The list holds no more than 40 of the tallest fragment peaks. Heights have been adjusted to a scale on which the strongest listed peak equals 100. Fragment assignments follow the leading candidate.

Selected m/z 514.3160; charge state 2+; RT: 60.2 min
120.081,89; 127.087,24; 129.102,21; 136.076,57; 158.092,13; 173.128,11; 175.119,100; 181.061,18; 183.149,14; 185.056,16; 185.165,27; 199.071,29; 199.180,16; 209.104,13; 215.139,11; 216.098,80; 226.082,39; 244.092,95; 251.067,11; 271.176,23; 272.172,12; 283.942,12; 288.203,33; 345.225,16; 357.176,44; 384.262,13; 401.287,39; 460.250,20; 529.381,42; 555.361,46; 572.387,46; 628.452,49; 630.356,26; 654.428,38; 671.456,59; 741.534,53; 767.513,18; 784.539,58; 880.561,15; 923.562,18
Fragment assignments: y1 = 175.12, y2 = 288.20, y3 = 401.29, y4 = 572.39, y5 = 671.46, y6 = 784.54, b2 = 244.09, b3 = 357.18, y1-17 = 158.09, y2-17 = 271.18, y3-17 = 384.26, y4-17 = 555.36, y5-17 = 654.43, y6-17 = 767.51, b2-18 = 226.08, a2 = 216.10
Assignment: NELVK[Carbamyl]ILR, probability 90%
Formula: C45H82N14O13
Mass error: -1.1 ppm
Matched intensity: 54%
Bond coverage: 6 of 7
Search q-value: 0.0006
Protein match: RNA helicase (PTSG_08233, F2UID7)
Precursor neutral mass: 1026.617 Da
Residues the ladder does not order: N1-E2

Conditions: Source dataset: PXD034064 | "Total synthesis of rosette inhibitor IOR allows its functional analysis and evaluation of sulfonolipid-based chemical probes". Protease used: trypsin.